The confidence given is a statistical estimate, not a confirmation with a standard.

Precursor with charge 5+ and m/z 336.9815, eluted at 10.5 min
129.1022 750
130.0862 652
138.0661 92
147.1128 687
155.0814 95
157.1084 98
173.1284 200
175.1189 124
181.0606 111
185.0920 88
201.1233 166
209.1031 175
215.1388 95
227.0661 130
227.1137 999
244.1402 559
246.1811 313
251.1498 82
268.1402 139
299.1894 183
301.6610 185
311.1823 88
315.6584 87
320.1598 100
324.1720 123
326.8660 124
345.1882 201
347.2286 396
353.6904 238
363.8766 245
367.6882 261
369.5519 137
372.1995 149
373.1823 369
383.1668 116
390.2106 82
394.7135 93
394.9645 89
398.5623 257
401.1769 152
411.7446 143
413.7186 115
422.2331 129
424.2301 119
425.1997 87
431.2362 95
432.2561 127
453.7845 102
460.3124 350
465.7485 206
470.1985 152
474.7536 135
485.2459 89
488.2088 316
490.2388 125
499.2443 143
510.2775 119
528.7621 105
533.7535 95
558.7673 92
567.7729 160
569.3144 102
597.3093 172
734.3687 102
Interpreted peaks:
- y1-H2O, 129.10
- y1-NH3, 130.09
- y1, 147.11
- internal PG, 155.08
- internal TV-CO, 173.13
- internal TV, 201.12
- internal AH, 209.10
- internal LT, 215.14
- b2-NH3, 227.11
- b2, 244.14
- y2, 246.18
- internal HL, 251.15
- y5 2+, 299.19
- internal RPG, 311.18
- y9 3+, 326.87
- a3, 345.19
- y3, 347.23
- y10 3+, 369.55
- internal SQR, 372.20
- b3, 373.18
- internal RED-H2O, 383.17
- y11 3+, 398.56
- internal RED, 401.18
- y8 2+, 411.74
- y4, 460.31
- b4-H2O, 470.20
- b4, 488.21
- b10-H2O 2+, 533.75
Candidate: SREDSQRPGAHLTVK
Reliability: 99%
Runners-up: none close
Modifications: none; Explained intensity: 63%; Backbone bonds with an ion: 11 of 14; Observed mass: 1679.871 Da

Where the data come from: Origin (species): Homo sapiens. The sample: clinical group: histologically normal; time: adult; material: natural killer cells; extract: basic reversed-phase peptide fractionation; method: basic reversed-phase fractionation, LTQ Orbitrap Elite; fraction: 17. Tandem mass spectra were obtained by HCD.